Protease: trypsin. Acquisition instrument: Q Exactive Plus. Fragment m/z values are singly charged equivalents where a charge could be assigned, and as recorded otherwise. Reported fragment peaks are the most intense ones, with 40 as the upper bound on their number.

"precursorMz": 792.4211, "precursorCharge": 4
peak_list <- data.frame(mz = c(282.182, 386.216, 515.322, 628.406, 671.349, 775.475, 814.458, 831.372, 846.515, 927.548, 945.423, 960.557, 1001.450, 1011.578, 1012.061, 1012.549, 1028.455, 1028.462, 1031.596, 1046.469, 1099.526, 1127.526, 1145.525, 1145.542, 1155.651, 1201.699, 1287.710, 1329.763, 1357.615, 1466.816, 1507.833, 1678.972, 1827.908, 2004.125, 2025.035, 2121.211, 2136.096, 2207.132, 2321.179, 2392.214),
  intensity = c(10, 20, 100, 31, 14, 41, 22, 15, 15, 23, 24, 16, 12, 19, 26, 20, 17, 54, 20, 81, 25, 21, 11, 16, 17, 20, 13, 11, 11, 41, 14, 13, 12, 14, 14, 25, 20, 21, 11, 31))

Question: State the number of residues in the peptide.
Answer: Length: 29 residues.

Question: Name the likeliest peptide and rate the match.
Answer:
  TQRPSTC(cam)NTVETLLVHQGIANAFLPALSK - 99%

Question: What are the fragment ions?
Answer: 515.322 (y5), 628.406 (y6), 775.475 (y7), 846.515 (y8), 960.557 (y9), 1031.596 (y10), 1201.699 (y12), 1329.763 (y13), 1466.816 (y14), 1678.972 (y16), 1011.578 (y19^2+), 2121.211 (y20), 386.216 (b3), 671.349 (b6), 945.423 (b8), 1046.469 (b9), 1145.542 (b10), 2136.096 (b19), 2207.132 (b20), 2321.179 (b21), 2392.214 (b22), 2004.125 (y19-18), 1028.455 (b9-18), 1127.526 (b10-18), 1357.615 (b12-18), 282.182 (int(LPA))

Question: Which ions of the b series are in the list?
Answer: b3, b6, b8, b9, b10, b19, b20, b21 and b22.

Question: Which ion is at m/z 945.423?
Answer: The ion at m/z 945.423 is b8, corresponding to the first 8 residues (TQRPSTCN), charge 1+.

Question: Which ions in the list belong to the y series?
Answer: y5, y6, y7, y8, y9, y10, y12, y13, y14, y16, y19 and y20.